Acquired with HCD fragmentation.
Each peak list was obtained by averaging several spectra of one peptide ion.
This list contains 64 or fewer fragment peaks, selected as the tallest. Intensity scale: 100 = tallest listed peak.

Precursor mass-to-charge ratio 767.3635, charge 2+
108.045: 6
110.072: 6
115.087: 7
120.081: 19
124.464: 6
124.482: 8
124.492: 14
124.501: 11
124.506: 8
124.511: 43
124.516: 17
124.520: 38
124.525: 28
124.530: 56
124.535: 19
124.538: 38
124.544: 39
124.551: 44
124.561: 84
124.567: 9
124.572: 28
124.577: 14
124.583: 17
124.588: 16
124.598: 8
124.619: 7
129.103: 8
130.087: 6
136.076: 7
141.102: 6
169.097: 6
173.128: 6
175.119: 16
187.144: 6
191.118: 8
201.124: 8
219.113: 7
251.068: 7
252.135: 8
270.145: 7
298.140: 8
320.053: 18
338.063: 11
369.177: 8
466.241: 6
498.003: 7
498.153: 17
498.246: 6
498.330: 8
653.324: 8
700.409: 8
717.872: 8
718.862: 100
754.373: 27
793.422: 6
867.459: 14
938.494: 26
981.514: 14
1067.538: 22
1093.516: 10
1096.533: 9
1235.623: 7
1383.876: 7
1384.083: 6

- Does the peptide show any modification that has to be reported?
  Yes, it carries phosphorylation on S3.

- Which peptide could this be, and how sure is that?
  VTS(+79.97)VEAITDTVYR [95%]

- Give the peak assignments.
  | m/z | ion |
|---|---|
| 175.119 | y1 |
| 653.324 | y5 |
| 754.373 | y6 |
| 867.459 | y7 |
| 938.494 | y8 |
| 1067.538 | y9 |
| 201.124 | b2 |
| 369.177 | y6-17^2 |
| 1235.623 | y11-98 |
| 270.145 | b3-98 |
| 173.128 | a2 |
| 136.076 | Y immonium |